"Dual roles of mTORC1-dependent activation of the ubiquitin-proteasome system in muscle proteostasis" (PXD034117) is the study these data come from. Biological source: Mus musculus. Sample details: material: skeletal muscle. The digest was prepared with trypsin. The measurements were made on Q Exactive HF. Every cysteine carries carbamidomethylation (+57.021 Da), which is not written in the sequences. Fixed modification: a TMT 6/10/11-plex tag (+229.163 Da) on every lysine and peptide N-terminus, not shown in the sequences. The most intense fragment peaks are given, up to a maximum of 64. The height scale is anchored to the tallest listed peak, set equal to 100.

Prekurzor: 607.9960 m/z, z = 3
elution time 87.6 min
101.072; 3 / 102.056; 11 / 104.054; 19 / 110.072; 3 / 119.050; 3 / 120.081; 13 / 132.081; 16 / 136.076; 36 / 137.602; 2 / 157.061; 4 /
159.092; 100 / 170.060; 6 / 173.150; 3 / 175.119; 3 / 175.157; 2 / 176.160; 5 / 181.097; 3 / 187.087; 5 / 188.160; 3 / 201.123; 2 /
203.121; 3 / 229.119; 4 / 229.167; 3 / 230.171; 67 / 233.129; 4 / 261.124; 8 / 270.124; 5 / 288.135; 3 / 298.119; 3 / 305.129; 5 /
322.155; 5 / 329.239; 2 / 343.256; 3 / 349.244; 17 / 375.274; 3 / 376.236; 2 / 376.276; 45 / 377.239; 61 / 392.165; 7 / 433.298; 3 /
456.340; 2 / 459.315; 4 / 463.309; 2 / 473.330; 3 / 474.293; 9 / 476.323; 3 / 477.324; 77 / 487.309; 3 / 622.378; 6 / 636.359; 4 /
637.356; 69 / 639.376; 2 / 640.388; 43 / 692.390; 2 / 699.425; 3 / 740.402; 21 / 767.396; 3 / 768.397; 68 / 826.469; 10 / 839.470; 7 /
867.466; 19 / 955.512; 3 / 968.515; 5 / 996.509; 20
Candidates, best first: {"FPYMVEWYTK": "confident, 99%"}
Mods: only the fixed ones; Chemical formula: C84[13C]8H130N14[15N]2O20S; Theoretical neutral mass: 1820.9577 Da; Mass error: +4.6 ppm; Bonds covered: 9 of 9; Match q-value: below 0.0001
Fragment ions: 376.28: y1, 477.32: y2, 640.39: y3, 826.47: y4, 955.51: y5, 377.24: b1, 474.29: b2, 637.36: b3, 768.40: b4, 867.47: b5, 996.51: b6, 459.32: y2-H2O, 622.38: y3-H2O, 349.24: a1, 740.40: a4, 839.47: a5, 968.52: a6, 201.12: internal VE-CO, 229.12: internal VE, 233.13: internal PY-CO, 261.12: internal PY, 392.17: internal PYM, 102.06: E immonium, 104.05: M immonium, 120.08: F immonium, 136.08: Y immonium, 159.09: W immonium, 230.17: intact tag